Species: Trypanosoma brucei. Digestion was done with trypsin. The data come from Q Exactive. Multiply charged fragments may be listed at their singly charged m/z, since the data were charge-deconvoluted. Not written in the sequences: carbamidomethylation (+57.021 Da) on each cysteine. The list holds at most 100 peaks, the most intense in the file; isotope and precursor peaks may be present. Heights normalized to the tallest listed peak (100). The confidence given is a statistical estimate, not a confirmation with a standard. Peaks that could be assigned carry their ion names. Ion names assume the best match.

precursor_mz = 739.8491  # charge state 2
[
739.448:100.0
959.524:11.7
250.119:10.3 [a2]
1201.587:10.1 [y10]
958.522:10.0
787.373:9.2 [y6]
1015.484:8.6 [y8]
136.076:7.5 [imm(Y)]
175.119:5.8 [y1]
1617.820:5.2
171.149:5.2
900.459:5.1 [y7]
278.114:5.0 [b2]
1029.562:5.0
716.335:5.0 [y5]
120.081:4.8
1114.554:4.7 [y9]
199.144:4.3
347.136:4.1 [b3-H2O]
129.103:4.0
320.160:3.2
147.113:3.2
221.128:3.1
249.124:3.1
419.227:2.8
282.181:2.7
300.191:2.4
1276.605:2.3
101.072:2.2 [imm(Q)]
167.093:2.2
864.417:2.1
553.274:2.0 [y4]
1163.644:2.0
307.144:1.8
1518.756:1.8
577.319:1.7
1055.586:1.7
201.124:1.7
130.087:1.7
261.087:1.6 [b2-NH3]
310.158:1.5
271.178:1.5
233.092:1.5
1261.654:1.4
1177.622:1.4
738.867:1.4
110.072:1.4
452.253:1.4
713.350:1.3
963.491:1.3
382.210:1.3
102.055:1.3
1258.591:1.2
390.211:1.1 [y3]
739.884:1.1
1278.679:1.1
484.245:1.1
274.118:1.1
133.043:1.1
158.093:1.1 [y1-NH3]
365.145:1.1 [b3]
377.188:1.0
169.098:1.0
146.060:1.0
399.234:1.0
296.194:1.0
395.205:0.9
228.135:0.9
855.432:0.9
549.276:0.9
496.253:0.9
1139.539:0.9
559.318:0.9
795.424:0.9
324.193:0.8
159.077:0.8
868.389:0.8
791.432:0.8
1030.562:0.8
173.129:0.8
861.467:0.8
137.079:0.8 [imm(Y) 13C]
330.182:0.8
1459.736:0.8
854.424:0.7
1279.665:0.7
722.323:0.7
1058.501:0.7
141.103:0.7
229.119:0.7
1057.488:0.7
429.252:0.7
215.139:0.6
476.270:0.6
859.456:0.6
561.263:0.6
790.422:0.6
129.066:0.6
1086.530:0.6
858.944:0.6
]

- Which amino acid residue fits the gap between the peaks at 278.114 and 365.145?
  The gap is 87.031, which matches serine (S), residue mass 87.032.

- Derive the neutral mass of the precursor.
  Evaluating 2 × (m/z − 1.00728) gives 1477.684 Da.

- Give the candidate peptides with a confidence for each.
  {"NYSVDIAYYSQR": "99%"}

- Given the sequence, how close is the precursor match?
  Calculated m/z 739.8492 implies an error of -0.1 ppm.

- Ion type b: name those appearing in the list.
  b2 and b3.

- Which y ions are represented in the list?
  y1, y3, y4, y5, y6, y7, y8, y9 and y10.

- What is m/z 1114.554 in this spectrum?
  m/z 1114.554 is labelled y9, which refers to the last 9 residues (VDIAYYSQR), charge 1+.